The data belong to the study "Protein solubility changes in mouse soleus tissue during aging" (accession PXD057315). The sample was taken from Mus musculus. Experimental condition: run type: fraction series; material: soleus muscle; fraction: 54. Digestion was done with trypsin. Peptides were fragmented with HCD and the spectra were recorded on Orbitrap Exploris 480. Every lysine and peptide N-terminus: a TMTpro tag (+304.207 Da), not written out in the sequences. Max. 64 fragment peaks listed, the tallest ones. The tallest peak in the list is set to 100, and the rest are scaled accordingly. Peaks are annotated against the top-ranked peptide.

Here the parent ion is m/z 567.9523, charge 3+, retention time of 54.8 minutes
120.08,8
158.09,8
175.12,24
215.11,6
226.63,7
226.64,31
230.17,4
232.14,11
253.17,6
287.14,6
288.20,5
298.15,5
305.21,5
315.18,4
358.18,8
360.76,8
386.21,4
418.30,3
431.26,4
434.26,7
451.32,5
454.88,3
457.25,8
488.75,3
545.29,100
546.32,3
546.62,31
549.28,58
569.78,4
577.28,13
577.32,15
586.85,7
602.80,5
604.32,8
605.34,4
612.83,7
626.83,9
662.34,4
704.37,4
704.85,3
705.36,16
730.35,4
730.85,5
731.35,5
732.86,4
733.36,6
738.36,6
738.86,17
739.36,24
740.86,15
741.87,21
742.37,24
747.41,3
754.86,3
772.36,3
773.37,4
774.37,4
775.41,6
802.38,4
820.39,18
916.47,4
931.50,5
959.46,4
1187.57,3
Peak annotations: 175.12 = y1+ +R, 232.14 = y2+ +G, 577.28 = y10++, 434.26 = b1+ +E, 549.28 = b2+ +D, 626.83 = b8++, 662.34 = b9++ +A, 158.09 = y1-NH3+, 215.11 = y2-NH3+, 315.18 = y3-CH4SO+, 386.21 = y4-CH4SO+, 457.25 = y5-CH4SO+, 604.32 = y6-CH4SO+, 705.36 = y7-CH4SO+, 820.39 = y8-CH4SO+, 545.29 = y10-CH4SO++, 916.47 = b5-NH3+, 546.62 = prec-CH4SO+++, 120.08 = F immonium, 305.21 = tag ion
Interpretation: EDLRDTFAAM(ox)GR
ID confidence: secure
Modified residues: oxidation on M10
Precursor mass error: -7.4 ppm
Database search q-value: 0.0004
Measured neutral mass: 1700.835 Da
Stretches of unproven order: L3-A8